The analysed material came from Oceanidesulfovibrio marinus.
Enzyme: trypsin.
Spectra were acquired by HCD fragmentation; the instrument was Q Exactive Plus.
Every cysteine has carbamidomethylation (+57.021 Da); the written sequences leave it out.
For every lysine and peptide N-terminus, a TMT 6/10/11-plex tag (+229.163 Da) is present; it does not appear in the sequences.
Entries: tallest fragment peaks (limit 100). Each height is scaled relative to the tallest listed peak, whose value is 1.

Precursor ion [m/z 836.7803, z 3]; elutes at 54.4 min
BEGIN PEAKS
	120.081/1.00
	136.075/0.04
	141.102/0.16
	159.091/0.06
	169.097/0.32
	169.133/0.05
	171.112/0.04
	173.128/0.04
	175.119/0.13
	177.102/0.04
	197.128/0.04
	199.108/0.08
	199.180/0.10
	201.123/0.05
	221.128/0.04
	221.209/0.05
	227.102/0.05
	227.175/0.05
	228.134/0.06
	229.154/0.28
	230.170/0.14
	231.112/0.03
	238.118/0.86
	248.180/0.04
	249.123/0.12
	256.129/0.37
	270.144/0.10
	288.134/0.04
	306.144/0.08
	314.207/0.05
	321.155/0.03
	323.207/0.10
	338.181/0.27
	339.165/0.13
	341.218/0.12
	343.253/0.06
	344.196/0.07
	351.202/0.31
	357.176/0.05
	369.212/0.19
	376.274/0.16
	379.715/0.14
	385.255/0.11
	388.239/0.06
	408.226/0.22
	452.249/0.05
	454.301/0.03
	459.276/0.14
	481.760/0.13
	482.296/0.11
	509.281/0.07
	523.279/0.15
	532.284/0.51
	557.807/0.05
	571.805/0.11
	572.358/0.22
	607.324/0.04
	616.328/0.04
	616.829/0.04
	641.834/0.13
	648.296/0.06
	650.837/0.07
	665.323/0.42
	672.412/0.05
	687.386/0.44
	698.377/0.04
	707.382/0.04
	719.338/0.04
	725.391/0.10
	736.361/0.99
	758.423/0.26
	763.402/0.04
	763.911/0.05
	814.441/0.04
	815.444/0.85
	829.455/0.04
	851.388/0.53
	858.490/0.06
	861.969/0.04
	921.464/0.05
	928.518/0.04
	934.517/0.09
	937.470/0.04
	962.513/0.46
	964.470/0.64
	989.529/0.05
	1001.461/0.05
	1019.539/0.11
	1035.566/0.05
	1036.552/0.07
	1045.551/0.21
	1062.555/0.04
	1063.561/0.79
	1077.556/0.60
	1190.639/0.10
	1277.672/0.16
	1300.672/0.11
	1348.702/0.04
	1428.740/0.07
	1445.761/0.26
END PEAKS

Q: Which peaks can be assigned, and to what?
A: y1+ (175.119), y2+ (338.181), y5+ (665.323), y6+ (736.361), y7+ (851.388), y8+ (964.470), y9+ (1077.556), y10+ (1190.639), y11+ (1277.672), y12+ (1348.702), y13+ (1445.761), b2+ (388.239), b3+ (459.276), b4+ (572.358), b5+ (687.386), b6+ (758.423), b7+ (815.444), b8+ (962.513), b9+ (1063.561), y2-NH3+ (321.155), y5-NH3+ (648.296), y6-NH3+ (719.338), y13-NH3+ (1428.740), b9-H2O+ (1045.551), b12-H2O+ (1300.672), a8+ (934.517), a9+ (1035.566), internal PA-CO (141.102), internal PA (169.097), internal TP-CO (171.112), internal SI-CO (173.128), internal TP (199.108), internal II-CO (199.180), internal SI (201.123), internal FT-CO (221.128), internal II (227.175), internal FT-H2O (231.112), internal PAS-H2O (238.118), internal FT (249.123), internal PAS (256.129), internal TPA (270.144), internal GFT-H2O (288.134), internal GFT (306.144), internal SII (314.207), internal IDAG (357.176), internal PASI (369.212), internal PASII (482.296), F immonium (120.081), Y immonium (136.075), intact tag (230.170)

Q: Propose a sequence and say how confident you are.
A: SAAIDAGFTPASIIIDAPTEYR [very strong, 99%]

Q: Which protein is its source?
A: Penicillin-binding protein 1A (DQK91_19885, A0A6P1ZC20), residues 506 to 527.

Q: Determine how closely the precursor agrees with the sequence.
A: The theoretical m/z is 836.7776, which gives an error of +3.2 ppm.

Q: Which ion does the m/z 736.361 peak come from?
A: mz=736.361; ion=y6+; description=the last 6 residues (APTEYR), charge 1+